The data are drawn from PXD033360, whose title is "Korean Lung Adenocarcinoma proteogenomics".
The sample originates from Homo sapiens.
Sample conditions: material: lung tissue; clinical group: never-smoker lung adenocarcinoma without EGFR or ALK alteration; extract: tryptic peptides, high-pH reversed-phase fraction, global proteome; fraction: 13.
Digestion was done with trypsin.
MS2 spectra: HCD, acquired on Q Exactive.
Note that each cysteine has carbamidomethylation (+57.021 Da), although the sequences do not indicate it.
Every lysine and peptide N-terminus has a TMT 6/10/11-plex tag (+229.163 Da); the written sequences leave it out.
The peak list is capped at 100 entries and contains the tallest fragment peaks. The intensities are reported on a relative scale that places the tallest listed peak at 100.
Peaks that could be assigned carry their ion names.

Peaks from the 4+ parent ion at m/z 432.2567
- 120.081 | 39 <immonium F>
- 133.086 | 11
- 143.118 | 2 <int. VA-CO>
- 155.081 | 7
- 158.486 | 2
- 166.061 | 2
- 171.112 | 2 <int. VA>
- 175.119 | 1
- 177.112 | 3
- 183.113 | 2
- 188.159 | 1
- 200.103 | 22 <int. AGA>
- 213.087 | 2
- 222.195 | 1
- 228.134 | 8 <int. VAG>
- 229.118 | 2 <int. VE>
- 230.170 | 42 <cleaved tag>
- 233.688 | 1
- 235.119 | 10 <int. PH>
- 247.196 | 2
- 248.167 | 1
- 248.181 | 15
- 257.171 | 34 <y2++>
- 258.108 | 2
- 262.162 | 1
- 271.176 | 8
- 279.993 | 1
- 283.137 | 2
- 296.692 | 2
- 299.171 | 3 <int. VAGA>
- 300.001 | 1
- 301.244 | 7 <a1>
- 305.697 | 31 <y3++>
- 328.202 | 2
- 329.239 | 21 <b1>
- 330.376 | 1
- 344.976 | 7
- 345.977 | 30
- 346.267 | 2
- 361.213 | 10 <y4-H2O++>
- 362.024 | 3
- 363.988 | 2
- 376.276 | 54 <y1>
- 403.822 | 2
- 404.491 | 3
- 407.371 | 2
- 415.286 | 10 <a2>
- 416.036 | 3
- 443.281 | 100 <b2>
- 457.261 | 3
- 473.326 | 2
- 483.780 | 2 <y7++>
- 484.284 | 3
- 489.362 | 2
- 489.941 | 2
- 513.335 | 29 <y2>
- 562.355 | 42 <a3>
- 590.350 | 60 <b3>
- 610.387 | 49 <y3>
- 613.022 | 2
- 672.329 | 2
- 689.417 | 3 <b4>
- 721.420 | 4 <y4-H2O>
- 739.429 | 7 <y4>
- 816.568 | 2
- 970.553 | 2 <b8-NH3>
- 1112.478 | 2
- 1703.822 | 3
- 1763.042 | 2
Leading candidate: VNFVAGAVEPHK
Confidence: 0.99
Modifications: only the fixed ones
Chemical formula: C74[13C]8H130N18[15N]2O20
Mass error: -0.1 ppm
Explained intensity: 80%
From protein: V-type proton ATPase 116 kDa subunit a 3 (TCIRG1, Q13488)
Residues: 167-178
Taxon: Homo sapiens
Precursor neutral mass: 1724.998 Da
Order taken from the database: G6-V8